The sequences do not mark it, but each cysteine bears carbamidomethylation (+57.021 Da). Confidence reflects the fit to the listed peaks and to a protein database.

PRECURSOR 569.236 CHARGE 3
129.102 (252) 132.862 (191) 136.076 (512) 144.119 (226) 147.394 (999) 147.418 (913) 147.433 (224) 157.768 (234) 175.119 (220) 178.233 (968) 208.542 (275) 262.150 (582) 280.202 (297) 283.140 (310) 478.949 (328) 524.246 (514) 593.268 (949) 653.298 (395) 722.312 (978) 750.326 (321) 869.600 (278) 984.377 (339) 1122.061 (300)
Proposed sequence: SHDGPVESDEEFDSR (prob. 90%)
Chemical formula: C69H100N20O31 | Theoretical neutral mass: 1704.6863 Da | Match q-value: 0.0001 | Protein: Cytochrome c oxidase subunit 5A, mitochondrial (LOC113502157, A0A7E5WF97) | Protein positions: 31-45 | Protein's organism: Trichoplusia ni | Order taken from the database: S1-V6, S8-E11, F12-D13
Assigned peaks: 175.119 y1; 262.150 y2; 524.246 y4; 593.268 b6; 722.312 b7

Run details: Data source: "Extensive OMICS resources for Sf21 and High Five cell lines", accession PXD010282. Species in the dataset: Spodoptera frugiperda and Trichoplusia ni. Sample details: strain: High Five; material: cells; extract: tryptic peptides, high pH reversed-phase prefractionated; method: MaxQuant Andromeda peak list, HCD FTMS. Protein cleavage by trypsin. Fragments with a clear isotope pattern were recalculated as singly charged ions.